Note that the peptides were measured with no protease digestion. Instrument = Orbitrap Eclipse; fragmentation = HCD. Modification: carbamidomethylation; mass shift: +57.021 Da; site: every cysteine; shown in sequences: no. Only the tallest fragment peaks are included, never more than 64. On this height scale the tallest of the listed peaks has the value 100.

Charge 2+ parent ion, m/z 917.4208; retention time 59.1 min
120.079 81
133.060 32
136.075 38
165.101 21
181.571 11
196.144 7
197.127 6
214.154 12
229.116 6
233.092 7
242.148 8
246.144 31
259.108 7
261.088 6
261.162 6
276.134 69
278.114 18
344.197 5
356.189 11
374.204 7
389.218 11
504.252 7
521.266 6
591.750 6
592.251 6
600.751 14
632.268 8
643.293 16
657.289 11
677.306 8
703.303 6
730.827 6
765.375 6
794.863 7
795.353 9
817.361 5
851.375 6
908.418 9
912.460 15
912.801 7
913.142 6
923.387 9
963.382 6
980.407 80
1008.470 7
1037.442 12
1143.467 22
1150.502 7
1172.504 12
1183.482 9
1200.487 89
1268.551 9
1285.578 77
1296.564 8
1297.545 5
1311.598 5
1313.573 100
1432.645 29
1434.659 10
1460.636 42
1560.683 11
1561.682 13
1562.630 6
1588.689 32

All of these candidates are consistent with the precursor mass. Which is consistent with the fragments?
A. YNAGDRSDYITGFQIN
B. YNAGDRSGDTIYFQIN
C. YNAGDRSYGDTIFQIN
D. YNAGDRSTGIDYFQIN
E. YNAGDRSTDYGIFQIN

Answer: E

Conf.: 99%
Fragment assignments:
b_12 1313.573
b_11 1200.487
immonium F 120.079
b_9 980.407
a_12 1285.578
internal FQ 276.134
b_13 1460.636
immonium Y 136.075
y_1 133.060
b_14 1588.689
y_2 246.144
a_13 1432.645
b_10 1143.467
b_2 278.114
b_11++ 600.751
internal QI-CO 214.154
b_12++ 657.289
internal IFQ 389.218
y_3-H2O 356.189
b_11-NH3 1183.482
precursor-H2O++ 908.418
b_6 677.306
b_12-NH3 1296.564
internal QI 242.148
b_14++ 794.863
y_3 374.204
y_4-NH3 504.252
y_4 521.266
y_2-NH3 229.116
b_9-NH3 963.382
b_13++ 730.827
internal IF 261.162
b_2-NH3 261.088
b_11-H2O++ 591.750
b_11-H2O++ isotope 592.251